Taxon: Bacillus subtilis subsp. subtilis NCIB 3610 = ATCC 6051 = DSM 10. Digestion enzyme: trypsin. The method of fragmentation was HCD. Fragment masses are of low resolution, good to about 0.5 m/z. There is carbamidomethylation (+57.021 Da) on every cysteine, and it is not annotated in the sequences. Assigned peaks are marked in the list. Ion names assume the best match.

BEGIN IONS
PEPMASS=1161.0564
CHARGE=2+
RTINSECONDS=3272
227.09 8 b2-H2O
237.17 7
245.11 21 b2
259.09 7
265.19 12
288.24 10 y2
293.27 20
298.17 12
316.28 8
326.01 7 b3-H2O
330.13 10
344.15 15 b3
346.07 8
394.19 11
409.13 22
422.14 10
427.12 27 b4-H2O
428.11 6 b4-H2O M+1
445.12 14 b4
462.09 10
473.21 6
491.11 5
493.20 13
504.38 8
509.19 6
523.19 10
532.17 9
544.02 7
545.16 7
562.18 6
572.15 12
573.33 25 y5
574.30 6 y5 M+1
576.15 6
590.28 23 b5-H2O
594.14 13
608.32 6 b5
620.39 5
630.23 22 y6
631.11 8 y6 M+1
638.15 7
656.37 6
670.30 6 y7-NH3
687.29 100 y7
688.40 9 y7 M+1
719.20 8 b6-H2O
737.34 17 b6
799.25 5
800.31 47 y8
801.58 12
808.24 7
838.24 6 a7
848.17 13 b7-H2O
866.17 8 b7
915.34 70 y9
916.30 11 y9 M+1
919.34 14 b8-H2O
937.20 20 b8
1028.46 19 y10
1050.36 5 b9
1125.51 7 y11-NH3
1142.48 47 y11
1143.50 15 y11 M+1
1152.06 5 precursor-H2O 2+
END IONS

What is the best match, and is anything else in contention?
EDVTYEEAIENIDIGGPGMLR (99%)

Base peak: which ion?
Assignment for m/z 687.29: y7, i.e. the last 7 residues (GGPGMLR), charge 1+.

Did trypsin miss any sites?
No site was missed.

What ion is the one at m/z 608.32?
Assignment for m/z 608.32: b5, i.e. the first 5 residues (EDVTY), charge 1+.

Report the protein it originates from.
Bifunctional purine biosynthesis protein PurH (purH, P12048), residues 113 to 133.